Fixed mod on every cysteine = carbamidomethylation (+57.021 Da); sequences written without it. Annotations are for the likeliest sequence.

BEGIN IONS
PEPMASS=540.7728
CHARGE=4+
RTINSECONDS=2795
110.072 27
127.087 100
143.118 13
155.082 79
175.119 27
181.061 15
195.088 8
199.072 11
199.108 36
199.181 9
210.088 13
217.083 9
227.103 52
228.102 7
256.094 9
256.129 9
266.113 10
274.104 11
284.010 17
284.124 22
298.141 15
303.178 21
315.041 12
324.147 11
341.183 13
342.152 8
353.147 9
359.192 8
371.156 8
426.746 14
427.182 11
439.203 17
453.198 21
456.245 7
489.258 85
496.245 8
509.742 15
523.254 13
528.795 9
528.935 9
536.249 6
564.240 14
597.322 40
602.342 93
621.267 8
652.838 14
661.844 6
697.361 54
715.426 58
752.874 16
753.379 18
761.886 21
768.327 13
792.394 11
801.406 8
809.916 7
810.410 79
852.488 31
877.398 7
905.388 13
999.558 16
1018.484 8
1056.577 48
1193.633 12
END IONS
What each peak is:
Imm-H 110.07
a2 127.09
b2 155.08
y1 175.12
HG internal 195.09
ES-H2O internal 199.07
PE-CO internal 199.11
ES internal 217.08
PE internal 227.10
ESG-H2O internal 256.09
a3 256.13
b3-H2O 266.11
ESG internal 274.10
b3 284.12
PEA internal 298.14
y2 303.18
b4-H2O 353.15
b4 371.16
y6++ 426.75
PEAQ[Deamidated] internal 427.18
y3 489.26
b6-H2O 523.25
y8++ 528.80
PEAQ[Deamidated]H internal 564.24
y9++ 597.32
y4 602.34
PEAQ[Deamidated]HG internal 621.27
y10++ 661.84
y11++ 697.36
y5 715.43
y12-H2O++ 752.87
y12-H2O++ isotope 753.38
y12++ 761.89
y13-H2O++ 801.41
y13++ 810.41
y6 852.49
y7 999.56
y8 1056.58
y9 1193.63
Proposed peptides:
1) GPESGLPEAQ[Deamidated]HGFHLLWQR	0.99
Mods: deamidation on Q10
Elemental formula: C98H142N28O28
Monoisotopic mass: 2159.0548 Da
Precursor error: +3.4 ppm
Explained intensity: 80%
Protein: KICSTOR complex protein kaptin (KPTN, Q9Y664)
Position in protein: 342-360
Species: Homo sapiens
Stretches of unproven order: G1-P2, G5-L6

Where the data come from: Organism: Homo sapiens. Protein cleavage by trypsin. Fragmentation type: HCD.